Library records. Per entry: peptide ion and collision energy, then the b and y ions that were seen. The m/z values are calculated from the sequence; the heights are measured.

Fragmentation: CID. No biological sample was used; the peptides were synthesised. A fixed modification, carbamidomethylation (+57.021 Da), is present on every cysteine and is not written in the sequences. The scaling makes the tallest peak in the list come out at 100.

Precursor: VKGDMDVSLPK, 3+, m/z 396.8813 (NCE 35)
147.113  2 <y1>
222.644  7 <y4 2+>
228.171  6 <b2>
244.166  13 <y2>
266.133  3 <b5 2+>
272.179  17 <y5 2+>
323.647  37 <b6 2+>
329.692  4 <y6 2+>
357.250  17 <y3>
373.181  36 <b7 2+>
416.697  5 <b8 2+>
444.282  100 <y4>
473.239  3 <b9 2+>
481.237  5 <y9 2+>
531.260  6 <b5>
543.350  18 <y5>
545.284  5 <y10 2+>
646.286  37 <b6>
658.377  8 <y6>
745.355  6 <b7>

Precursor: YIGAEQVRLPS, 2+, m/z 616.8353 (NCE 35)
203.103  18 <y2>
277.155  14 <b2>
316.187  8 <y3>
334.176  6 <b3>
350.211  3 <y6 2+>
405.213  7 <b4>
450.251  1 <y8 2+>
459.246  5 <b8 2+>
472.288  48 <y4>
478.762  9 <y9 2+>
515.788  14 <b9 2+>
534.256  8 <b5>
535.304  9 <y10 2+>
564.314  23 <b10 2+>
571.356  25 <y5>
662.314  8 <b6>
699.415  22 <y6>
761.383  21 <b7>
828.457  27 <y7>
899.495  6 <y8>
917.484  22 <b8>
956.516  100 <y9>
1030.568  70 <b9>

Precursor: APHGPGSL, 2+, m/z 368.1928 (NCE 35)
110.071  2 <imm H>
132.102  41 <y1>
169.097  4 <b2>
219.134  30 <y2>
259.130  2 <b6 2+>
276.155  2 <y3>
284.148  2 <y6 2+>
302.646  22 <b7 2+>
306.156  34 <b3>
332.674  50 <y7 2+>
363.178  16 <b4>
373.208  3 <y4>
430.230  34 <y5>
460.230  7 <b5>
517.252  44 <b6>
567.289  11 <y6>
604.284  100 <b7>
664.341  14 <y7>

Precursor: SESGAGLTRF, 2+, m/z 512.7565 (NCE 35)
166.086  10 <y1>
217.082  42 <b2>
304.114  11 <b3>
322.187  18 <y2>
332.692  1 <y6 2+>
361.135  3 <b4>
404.719  25 <y8 2+>
423.235  51 <y3>
430.217  90 <b9 2+>
432.173  27 <b5>
469.241  2 <y9 2+>
489.194  6 <b6>
536.319  19 <y4>
593.341  91 <y5>
602.278  15 <b7>
664.378  17 <y6>
703.326  7 <b8>
721.399  29 <y7>
808.431  100 <y8>
859.427  29 <b9>

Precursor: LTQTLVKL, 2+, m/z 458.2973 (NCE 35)
132.102  4 <y1>
215.139  39 <b2>
260.197  75 <y2>
343.198  6 <b3>
351.231  25 <y6 2+>
359.265  33 <y3>
392.750  40 <b7 2+>
401.755  11 <y7 2+>
444.245  13 <b4>
472.349  14 <y4>
557.329  25 <b5>
573.397  44 <y5>
656.398  100 <b6>
701.456  97 <y6>
784.493  33 <b7>
802.503  19 <y7>

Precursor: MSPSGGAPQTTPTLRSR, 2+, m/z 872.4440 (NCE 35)
262.151  3 <y2>
316.133  3 <b3>
418.252  2 <y3>
517.208  2 <b6>
531.336  3 <y4>
578.825  38 <y10 2+>
588.245  8 <b7>
614.344  10 <y11 2+>
642.855  10 <y12 2+>
671.365  17 <y13 2+>
685.297  3 <b8>
714.881  3 <y14 2+>
729.437  17 <y6>
741.872  10 <b15 2+>
763.408  100 <y15 2+>
785.388  3 <b16 2+>
806.924  18 <y16 2+>
813.356  22 <b9>
830.484  12 <y7>
914.404  23 <b10>
931.532  8 <y8>
1015.451  3 <b11>
1059.591  2 <y9>
1112.504  3 <b12>
1156.643  18 <y10>
1428.755  2 <y14>
1482.737  7 <b15>
1569.769  8 <b16>

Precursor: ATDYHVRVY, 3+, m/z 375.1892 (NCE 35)
173.092  8 <b2>
182.081  3 <y1>
288.119  1 <b3>
337.193  3 <y5 2+>
418.724  22 <y6 2+>
437.251  2 <y3>
471.743  5 <b8 2+>
476.238  100 <y7 2+>
526.762  60 <y8 2+>
536.319  2 <y4>

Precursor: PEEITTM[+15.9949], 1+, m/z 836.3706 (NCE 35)
267.101  8 <y2>
356.145  65 <b3>
368.149  26 <y3>
469.229  100 <b4>
481.233  20 <y4>
570.277  61 <b5>
610.275  13 <y5>
671.325  75 <b6>
739.318  2 <y6>

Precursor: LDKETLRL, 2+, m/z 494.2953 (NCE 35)
229.118  6 <b2>
288.203  18 <y2>
380.240  82 <y6 2+>
401.287  6 <y3>
428.748  65 <b7 2+>
437.753  100 <y7 2+>
486.256  88 <b4>
502.335  29 <y4>
631.377  59 <y5>
759.472  12 <y6>
856.489  12 <b7>
874.499  6 <y7>

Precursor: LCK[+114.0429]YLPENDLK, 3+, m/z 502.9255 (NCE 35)
258.634  1 <b3 2+>
260.197  17 <y2>
274.122  4 <b2>
340.165  3 <b4 2+>
358.185  75 <y6 2+>
375.224  2 <y3>
396.707  65 <b5 2+>
414.727  5 <y7 2+>
445.234  6 <b6 2+>
489.267  6 <y4>
496.258  3 <y8 2+>
516.260  3 <b3>
617.327  9 <y9 2+>
618.309  6 <y5>
624.290  20 <b9 2+>
679.323  10 <b4>
680.832  3 <b10 2+>
697.343  5 <y10 2+>
715.362  100 <y6>
792.407  34 <b5>
828.446  1 <y7>

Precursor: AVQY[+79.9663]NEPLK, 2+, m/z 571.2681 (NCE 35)
171.113  2 <b2>
299.171  4 <b3>
357.250  11 <y3>
486.292  100 <y4>
535.750  5 <y8 2+>
542.201  5 <b4>
600.335  5 <y5>
656.244  2 <b5>
785.287  7 <b6>
843.365  21 <y6>
971.423  18 <y7>
995.423  4 <b8>